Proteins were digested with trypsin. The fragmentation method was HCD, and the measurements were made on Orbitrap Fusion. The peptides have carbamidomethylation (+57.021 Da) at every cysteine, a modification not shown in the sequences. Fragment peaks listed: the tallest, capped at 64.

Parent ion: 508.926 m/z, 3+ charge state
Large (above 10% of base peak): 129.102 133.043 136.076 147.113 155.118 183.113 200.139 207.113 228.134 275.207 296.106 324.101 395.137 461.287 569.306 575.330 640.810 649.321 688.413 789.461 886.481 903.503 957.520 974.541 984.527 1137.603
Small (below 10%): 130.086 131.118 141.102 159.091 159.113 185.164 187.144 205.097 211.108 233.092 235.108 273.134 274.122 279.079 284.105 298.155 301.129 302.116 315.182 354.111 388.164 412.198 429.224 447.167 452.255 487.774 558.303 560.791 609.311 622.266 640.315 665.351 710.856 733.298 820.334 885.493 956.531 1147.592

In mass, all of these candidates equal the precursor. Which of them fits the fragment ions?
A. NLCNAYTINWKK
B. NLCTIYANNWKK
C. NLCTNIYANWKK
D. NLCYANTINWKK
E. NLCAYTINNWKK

Option D. b and y ion matches: 11 for A, 9 for B, 9 for C, 16 for D and 12 for E.

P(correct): 99%
Fragment annotation:
- y1-18, 129.102
- y1-17, 130.086
- Imm-C(cam), 133.043
- Imm-Y, 136.076
- y1, 147.113
- Imm-W, 159.091
- a2, 200.139
- internal YA-28, 207.113
- b2-17, 211.108
- b2, 228.134
- internal YA, 235.108
- internal NW-28, 273.134
- internal LC, 274.122
- y2, 275.207
- internal CY-28, 296.106
- internal NW, 301.129
- internal WK, 315.182
- internal CY, 324.101
- b3, 388.164
- internal CYA, 395.137
- internal NWK, 429.224
- y7^2+, 452.255
- y3, 461.287
- y8^2+, 487.774
- y4-17, 558.303
- y9-17^2+, 560.791
- y9^2+, 569.306
- y4, 575.330
- b5, 622.266
- y10-18^2+, 640.315
- y10-17^2+, 640.810
- y10^2+, 649.321
- y5, 688.413
- y6, 789.461
- b7-17, 820.334
- y7-18, 885.493
- y7-17, 886.481
- y7, 903.503
- y8-18, 956.531
- y8-17, 957.520
- y8, 974.541
- y9, 1137.603